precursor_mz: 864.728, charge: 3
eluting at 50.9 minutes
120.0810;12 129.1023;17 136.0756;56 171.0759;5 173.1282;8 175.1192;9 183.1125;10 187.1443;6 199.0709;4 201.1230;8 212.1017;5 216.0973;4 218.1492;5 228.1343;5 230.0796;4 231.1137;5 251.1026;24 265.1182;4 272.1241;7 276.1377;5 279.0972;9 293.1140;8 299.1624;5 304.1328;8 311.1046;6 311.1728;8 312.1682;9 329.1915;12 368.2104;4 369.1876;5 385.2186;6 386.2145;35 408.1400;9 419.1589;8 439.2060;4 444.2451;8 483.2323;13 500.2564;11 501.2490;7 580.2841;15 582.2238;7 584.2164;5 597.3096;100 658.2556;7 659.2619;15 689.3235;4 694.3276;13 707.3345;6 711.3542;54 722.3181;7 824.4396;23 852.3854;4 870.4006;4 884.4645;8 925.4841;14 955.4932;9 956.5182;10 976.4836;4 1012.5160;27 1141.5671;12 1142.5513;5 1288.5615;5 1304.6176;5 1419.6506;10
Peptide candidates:
1. VTQSGSFYM[Oxidation]GVDYESTLNPNGPGR | very strong, 99%
Mods: oxidation on M9; Matched intensity: 79%; Bonds covered: 15 of 23; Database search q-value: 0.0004; Precursor neutral mass: 2591.162 Da
Assigned peaks: 597.3096: y6, 136.0756: Y immonium, 711.3542: y7, 386.2145: y4, 1012.5160: y10, 251.1026: internal DY-CO, 824.4396: y8, 580.2841: y6-NH3, 925.4841: y9, 483.2323: y5-NH3, 694.3276: y7-NH3, 120.0810: F immonium, 329.1915: y3, 1141.5671: y11, 500.2564: y5, 1419.6506: y13, 183.1125: b2-H2O, 175.1192: y1, 408.1400: internal DYE, 312.1682: y3-NH3, 279.0972: internal DY, 311.1728: b3-H2O, 173.1282: a2, 201.1230: b2, 293.1140: internal YE, 419.1589: internal M[Oxidation]GVD, 304.1328: internal M[Oxidation]GV, 272.1241: internal GVD, 707.3345: b7, 311.1046: internal YM[Oxidation], 212.1017: internal NP, 1304.6176: y12, 369.1876: y4-NH3, 228.1343: internal LN, 1288.5615: b12, 299.1624: y6²⁺, 265.1182: internal YE-CO, 852.3854: b8-H2O, 216.0973: internal QS, 870.4006: b8, 689.3235: b7-H2O

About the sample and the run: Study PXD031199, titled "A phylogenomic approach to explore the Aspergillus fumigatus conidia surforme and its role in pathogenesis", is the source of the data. The sample: material: conidial surface peptides (trypsin shaving); medium: potato dextrose agar. Peptides were generated by digestion with trypsin. Spectrometer: Q Exactive HF.